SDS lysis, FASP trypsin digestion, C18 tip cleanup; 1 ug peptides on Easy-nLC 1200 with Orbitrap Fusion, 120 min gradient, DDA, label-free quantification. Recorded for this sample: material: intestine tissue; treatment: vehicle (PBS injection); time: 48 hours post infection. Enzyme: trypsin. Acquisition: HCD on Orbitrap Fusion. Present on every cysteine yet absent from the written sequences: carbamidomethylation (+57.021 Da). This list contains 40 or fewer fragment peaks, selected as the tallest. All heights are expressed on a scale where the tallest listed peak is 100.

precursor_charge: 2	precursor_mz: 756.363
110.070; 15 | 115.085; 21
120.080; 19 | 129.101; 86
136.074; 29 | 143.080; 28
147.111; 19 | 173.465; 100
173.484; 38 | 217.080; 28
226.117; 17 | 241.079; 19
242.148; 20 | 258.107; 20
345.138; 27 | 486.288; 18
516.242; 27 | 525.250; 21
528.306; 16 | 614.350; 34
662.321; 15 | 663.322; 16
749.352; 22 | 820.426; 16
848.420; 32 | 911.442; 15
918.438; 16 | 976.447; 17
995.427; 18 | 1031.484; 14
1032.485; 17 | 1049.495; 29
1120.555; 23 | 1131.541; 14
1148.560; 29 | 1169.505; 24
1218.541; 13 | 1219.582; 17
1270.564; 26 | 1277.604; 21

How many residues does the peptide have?
12 residues long.

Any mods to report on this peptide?
Yes, report carbamylation on the N-terminus.

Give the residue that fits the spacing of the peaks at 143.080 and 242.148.
Observed difference: 99.068. Matching residue: valine (V). Residue mass: 99.068.

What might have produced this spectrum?
[+43.0058]-VVTEECHPLQEK - 0.85; anything else - 0.15

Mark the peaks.
y1+ = 147.111, y5+ = 614.350, y7+ = 911.442, y9+ = 1169.505, y10+ = 1270.564, b1+ = 143.080, b2+ = 242.148, b8+ = 995.427, y1-H2O+ = 129.101, b10-H2O+ = 1218.541, a1+ = 115.085, immonium H = 110.070
Likely interfering peptide: RNDLYSVNSVQES (2+), giving b5+ = 662.321, b6+ = 749.352, b7+ = 848.420, b9+ = 1049.495, b10+ = 1148.560